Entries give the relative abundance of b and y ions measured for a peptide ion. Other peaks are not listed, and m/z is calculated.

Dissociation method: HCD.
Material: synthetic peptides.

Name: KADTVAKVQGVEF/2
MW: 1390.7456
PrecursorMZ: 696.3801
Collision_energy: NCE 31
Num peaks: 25
166.086 200 y1+
200.139 307 b2+
295.129 338 y2+
315.166 523 b3+
416.214 108 b4+
471.274 169 b9++
499.785 92 b10++
515.282 554 b5+
549.319 477 b11++
579.277 169 y5+
586.320 492 b6+
596.814 108 y11++
613.841 999 b12++
678.346 169 y6+
714.414 338 b7+
806.441 292 y7+
813.483 492 b8+
877.478 630 y8+
941.541 430 b9+
976.546 215 y9+
998.563 123 b10+
1077.594 184 y10+
1097.631 415 b11+
1192.621 446 y11+
1263.658 261 y12+

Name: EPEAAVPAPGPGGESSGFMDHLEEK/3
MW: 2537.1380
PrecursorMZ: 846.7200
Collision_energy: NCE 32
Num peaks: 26
147.113 20 y1+
227.103 40 b2+
276.155 40 y2+
405.198 60 y3+
427.182 20 b4+
498.219 120 b5+
518.282 50 y4+
597.288 120 b6+
655.341 110 y5+
765.378 30 b8+
770.368 30 y6+
810.354 170 y15++
838.865 80 y16++
887.391 999 y17++
901.408 30 y7+
922.910 70 y18++
971.436 290 y19++
1020.970 50 y20++
1048.477 20 y8+
1105.498 50 y9+
1192.530 30 y10+
1279.562 90 y11+
1522.648 30 y14+
1619.701 20 y15+
1676.722 40 y16+
1773.775 30 y17+

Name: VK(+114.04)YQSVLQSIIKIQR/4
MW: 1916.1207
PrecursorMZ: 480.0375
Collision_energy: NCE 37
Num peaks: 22
175.119 190 y1+
272.682 70 y4++
303.178 190 y2+
317.171 20 b4++
329.224 90 y5++
342.214 170 b2+
385.766 50 y6++
416.262 440 y3+
429.282 250 y7++
493.311 170 y8++
505.277 180 b3+
544.357 719 y4+
549.853 360 y9++
599.388 30 y10++
642.904 40 y11++
657.441 769 y5+
720.367 140 b5+
770.525 320 y6+
819.436 50 b6+
857.557 999 y7+
985.615 190 y8+
1098.699 90 y9+

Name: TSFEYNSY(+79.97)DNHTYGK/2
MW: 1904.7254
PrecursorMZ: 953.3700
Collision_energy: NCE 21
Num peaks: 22
204.134 340 y2+
367.198 240 y3+
465.198 380 b4+
468.245 220 y4+
605.304 80 y5+
628.261 240 b5+
719.347 210 y6+
721.275 280 y11++
742.304 90 b6+
785.796 340 y12++
834.374 90 y7+
851.807 70 b13++
859.330 999 y13++
902.846 70 y14++
1077.404 240 y8+
1164.436 390 y9+
1187.393 100 b9+
1278.479 599 y10+
1438.495 80 b11+
1441.542 370 y11+
1539.542 160 b12+
1570.585 70 y12+

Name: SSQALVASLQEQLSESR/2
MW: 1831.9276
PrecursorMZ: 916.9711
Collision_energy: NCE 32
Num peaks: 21
175.071 20 b2+
175.119 40 y1+
262.151 150 y2+
303.130 160 b3+
374.167 430 b4+
391.194 50 y3+
478.226 140 y4+
487.251 190 b5+
586.320 70 b6+
591.310 80 y5+
657.357 30 b7+
719.368 120 y6+
744.389 20 b8+
848.411 140 y7+
976.469 250 y8+
1089.553 210 y9+
1176.585 559 y10+
1247.623 999 y11+
1346.691 589 y12+
1459.775 170 y13+
1530.812 70 y14+

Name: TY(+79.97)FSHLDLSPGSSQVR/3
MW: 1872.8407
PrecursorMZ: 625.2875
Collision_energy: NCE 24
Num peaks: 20
175.119 20 y1+
345.085 30 b2+
365.696 999 y7++
409.212 150 y8++
472.681 200 b7++
489.278 30 y4+
529.223 170 b8++
572.739 280 b9++
576.310 30 y5+
621.266 30 b10++
633.331 140 y6+
649.776 40 b11++
716.244 20 b5+
730.384 659 y7+
765.389 40 y14++
817.416 110 y8+
944.355 130 b7+
1045.527 30 y10+
1057.439 130 b8+
1144.471 140 b9+